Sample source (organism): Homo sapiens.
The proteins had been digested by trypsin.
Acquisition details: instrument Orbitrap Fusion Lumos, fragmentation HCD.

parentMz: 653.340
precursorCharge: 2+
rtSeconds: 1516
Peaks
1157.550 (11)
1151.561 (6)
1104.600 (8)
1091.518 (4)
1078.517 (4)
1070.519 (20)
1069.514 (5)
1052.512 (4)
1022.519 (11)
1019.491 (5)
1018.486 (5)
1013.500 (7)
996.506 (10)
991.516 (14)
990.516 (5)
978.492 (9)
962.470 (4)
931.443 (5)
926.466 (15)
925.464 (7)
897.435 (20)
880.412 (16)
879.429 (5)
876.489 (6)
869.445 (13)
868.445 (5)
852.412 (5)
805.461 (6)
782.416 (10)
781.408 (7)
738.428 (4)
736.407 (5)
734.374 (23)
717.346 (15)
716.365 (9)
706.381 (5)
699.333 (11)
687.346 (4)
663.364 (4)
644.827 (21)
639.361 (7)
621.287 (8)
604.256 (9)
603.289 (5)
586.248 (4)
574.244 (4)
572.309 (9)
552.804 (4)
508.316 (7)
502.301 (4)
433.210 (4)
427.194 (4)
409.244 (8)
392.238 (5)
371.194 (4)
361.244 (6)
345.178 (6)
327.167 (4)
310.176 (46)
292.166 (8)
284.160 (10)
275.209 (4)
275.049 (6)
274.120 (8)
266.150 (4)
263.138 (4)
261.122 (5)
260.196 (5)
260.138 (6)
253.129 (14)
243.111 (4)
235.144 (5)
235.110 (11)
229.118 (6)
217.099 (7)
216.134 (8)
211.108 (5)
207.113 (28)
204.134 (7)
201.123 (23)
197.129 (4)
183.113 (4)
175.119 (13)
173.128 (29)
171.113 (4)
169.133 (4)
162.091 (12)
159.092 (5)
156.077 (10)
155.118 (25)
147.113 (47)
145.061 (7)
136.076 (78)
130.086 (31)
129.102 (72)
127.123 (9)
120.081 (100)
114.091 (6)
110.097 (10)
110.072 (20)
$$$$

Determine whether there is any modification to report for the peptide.
Modified: yes (an acetaldehyde adduct on the N-terminus).

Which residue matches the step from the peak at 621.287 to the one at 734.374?
Here the gap is 113.087, a match for leucine or isoleucine (L/I) with its residue mass of 113.084.

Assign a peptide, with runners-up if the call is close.
[Delta:H(2)C(2)]-KESYSIYVYK
Confidence: 90%

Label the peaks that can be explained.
[(136.076, "immonium Y"), (129.102, "y1-H2O"), (147.113, "y1"), (310.176, "y2"), (130.086, "y1-NH3"), (155.118, "b1"), (734.374, "b6"), (644.827, "precursor-NH3++"), (897.435, "b7"), (880.412, "b7-NH3"), (717.346, "b6-NH3"), (869.445, "a7"), (1022.519, "y8"), (996.506, "b8"), (284.160, "b2"), (716.365, "b6-H2O"), (978.492, "b8-H2O"), (572.309, "y4"), (604.256, "b5-NH3"), (127.123, "a1"), (409.244, "y3"), (292.166, "y2-H2O"), (621.287, "b5"), (1151.561, "y9"), (706.381, "a6"), (879.429, "b7-H2O"), (266.150, "b2-H2O"), (371.194, "b3")]

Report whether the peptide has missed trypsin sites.
n = 1; after K1.

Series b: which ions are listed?
b1, b2, b3, b5, b6, b7 and b8.

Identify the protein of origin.
Histone H2B type 3-B (H2BC26, Q8N257), residues 35 to 44 (shared; other genes: 6).